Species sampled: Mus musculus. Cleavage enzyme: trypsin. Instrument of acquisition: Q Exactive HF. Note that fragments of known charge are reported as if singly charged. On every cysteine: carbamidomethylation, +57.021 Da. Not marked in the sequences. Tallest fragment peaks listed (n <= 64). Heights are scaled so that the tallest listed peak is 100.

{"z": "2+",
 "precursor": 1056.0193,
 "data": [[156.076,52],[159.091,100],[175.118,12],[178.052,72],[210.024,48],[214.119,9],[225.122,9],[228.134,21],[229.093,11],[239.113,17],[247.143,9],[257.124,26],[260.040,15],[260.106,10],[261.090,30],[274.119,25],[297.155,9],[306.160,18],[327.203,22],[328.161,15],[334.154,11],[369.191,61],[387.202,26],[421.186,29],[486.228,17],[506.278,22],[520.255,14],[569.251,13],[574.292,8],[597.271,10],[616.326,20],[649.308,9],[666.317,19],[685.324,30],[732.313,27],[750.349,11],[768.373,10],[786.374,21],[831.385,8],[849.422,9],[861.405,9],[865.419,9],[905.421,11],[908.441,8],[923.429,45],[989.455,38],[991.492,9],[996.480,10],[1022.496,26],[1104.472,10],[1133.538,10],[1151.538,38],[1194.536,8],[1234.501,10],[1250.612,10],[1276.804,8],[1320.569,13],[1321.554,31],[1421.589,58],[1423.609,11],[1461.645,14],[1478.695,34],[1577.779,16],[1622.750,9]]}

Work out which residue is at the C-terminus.
Residue: histidine (H).

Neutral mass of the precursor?
From (m/z − 1.00728) × 2 we get 2110.024 Da.

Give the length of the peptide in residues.
Length: 18 residues.

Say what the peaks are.
156.08 y1 +H
257.12 y2 +T
486.23 y4 +TQ
685.32 y6 +AQ
786.37 y7 +T
923.43 y8 +H
1022.50 y9 +V
1151.54 y10 +E
1250.61 y11 +V
1478.70 y13 +NN
1577.78 y14 +V
387.20 b3 +ISW
239.11 y2-H2O
905.42 y8-H2O
1133.54 y10-H2O
369.19 b3-H2O
214.12 int. VN
229.09 int. NN
247.14 int. FV
274.12 int. SW
306.16 int. WF-CO
328.16 int. VNN
334.15 int. WF
421.19 int. SWF
520.26 int. SWFV
159.09 imm W

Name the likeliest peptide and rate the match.
ISWFVNNVEVHTAQTQTH [99%]

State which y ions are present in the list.
y1, y2, y4, y6, y7, y8, y9, y10, y11, y13 and y14.